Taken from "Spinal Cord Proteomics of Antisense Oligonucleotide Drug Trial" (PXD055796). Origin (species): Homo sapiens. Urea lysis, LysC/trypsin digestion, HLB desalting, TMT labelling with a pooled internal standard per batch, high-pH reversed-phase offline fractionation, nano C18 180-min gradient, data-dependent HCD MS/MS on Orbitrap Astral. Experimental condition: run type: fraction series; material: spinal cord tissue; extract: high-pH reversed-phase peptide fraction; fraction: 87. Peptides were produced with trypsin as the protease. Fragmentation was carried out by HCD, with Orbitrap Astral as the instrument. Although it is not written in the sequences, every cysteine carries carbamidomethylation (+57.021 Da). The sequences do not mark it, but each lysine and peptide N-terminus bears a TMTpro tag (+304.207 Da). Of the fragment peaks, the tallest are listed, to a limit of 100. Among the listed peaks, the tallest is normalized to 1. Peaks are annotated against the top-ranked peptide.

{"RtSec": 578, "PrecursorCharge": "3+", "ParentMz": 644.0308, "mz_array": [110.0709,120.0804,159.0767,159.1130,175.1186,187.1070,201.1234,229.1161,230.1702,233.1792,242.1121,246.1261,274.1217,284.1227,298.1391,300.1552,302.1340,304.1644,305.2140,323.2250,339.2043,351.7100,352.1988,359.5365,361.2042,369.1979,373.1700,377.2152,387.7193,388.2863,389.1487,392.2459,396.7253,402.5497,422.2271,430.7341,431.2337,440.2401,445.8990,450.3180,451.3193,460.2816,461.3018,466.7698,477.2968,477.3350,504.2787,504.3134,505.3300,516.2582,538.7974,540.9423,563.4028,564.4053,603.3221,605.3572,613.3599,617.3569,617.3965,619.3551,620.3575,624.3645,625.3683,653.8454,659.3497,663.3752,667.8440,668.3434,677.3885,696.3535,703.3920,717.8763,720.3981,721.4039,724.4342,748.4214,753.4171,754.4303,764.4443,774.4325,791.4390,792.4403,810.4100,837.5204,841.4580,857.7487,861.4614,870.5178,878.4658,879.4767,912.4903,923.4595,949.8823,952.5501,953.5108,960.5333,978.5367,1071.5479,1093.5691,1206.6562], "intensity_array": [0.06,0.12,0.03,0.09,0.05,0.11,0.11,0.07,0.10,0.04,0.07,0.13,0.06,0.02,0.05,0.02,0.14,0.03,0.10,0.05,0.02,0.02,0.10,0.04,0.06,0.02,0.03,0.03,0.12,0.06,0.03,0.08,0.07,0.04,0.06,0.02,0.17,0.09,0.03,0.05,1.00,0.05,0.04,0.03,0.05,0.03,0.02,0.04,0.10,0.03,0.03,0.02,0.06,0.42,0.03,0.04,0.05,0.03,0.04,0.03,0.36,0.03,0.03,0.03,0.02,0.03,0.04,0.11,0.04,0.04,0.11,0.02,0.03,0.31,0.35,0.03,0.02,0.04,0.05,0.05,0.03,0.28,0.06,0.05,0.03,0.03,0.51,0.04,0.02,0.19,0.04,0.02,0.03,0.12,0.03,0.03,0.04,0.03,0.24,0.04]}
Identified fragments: 451.3193: y1 +K; 564.4053: y2 +I; 724.4342: y3 +C; 837.5204: y4 +L; 952.5501: y5 +D; 392.2459: b1 +S; 505.3300: b2 +L; 620.3575: b3 +D; 721.4039: b4 +T; 792.4403: b5 +A; 879.4767: b6 +S; 978.5367: b7 +V; 1093.5691: b8 +D; 1206.6562: b9 +L; 703.3920: b4-H2O; 774.4325: b5-H2O; 861.4614: b6-H2O; 960.5333: b7-H2O; 477.3350: a2; 764.4443: a5; 159.0767: internal AS; 159.1130: internal SV-CO; 187.1070: internal SV; 201.1234: internal LD-CO; 229.1161: internal LD; 246.1261: internal LC-CO; 274.1217: internal LC; 284.1227: internal SVD-H2O; 302.1340: internal SVD; 373.1700: internal ASVD; 389.1487: internal DLC; 305.2140: cleaved tag
First choice: SLDTASVDLCIK (very high)
Molecular formula: C71[13C]14H146N16[15N]4O27S; Monoisotopic mass: 1929.0738 Da; Error: -1.7 ppm; Explained intensity: 63%; Cleavages seen: 11 of 11; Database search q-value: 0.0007; From protein: Trimethyllysine dioxygenase, mitochondrial (TMLHE, Q9NVH6); Protein's organism: Homo sapiens